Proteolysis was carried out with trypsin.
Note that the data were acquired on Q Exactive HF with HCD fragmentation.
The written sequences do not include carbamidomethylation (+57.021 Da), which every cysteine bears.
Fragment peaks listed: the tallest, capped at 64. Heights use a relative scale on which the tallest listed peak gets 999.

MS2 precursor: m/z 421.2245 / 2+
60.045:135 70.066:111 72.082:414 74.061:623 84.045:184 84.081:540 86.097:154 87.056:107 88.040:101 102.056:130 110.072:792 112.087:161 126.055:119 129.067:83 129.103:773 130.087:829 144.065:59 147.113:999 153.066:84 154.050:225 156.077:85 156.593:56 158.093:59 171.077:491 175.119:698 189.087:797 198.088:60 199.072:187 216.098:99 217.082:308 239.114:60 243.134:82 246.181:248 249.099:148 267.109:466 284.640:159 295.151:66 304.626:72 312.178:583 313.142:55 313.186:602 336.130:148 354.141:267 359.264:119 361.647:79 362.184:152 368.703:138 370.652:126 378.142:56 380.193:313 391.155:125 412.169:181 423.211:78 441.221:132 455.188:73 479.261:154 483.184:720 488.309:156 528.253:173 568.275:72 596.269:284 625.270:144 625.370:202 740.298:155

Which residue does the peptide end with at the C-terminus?
K, that is, lysine.

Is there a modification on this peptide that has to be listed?
No, none to report.

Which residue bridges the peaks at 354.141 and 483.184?
Here the gap is 129.043, a match for glutamate (E) with its residue mass of 129.043.

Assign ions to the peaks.
mz,ion
147.113,y1 +K
246.181,y2 +V
359.264,y3 +I
488.309,y4 +E
625.370,y5 +H
313.186,y5^2
217.082,b2 +SE
354.141,b3 +H
483.184,b4 +E
596.269,b5 +I
129.103,y1-H2O
130.087,y1-NH3
368.703,y6-H2O^2
199.072,b2-H2O
336.130,b3-H2O
60.045,a1
189.087,a2
455.188,a4
568.275,a5
239.114,internal-EH-CO
243.134,internal-EI
249.099,internal-EH-H2O
267.109,internal-EH
362.184,internal-HEI-H2O
380.193,internal-HEI
479.261,internal-HEIV
72.082,imm(V)
84.045,imm(E-H2O)
84.081,imm(K-NH3)
86.097,imm(L/I)
102.056,imm(E)
110.072,imm(H)

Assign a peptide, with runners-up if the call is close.
SEHEIVK, high

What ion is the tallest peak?
m/z 147.113: y1, the last residue (K), charge 1+.

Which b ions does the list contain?
b2, b3, b4 and b5.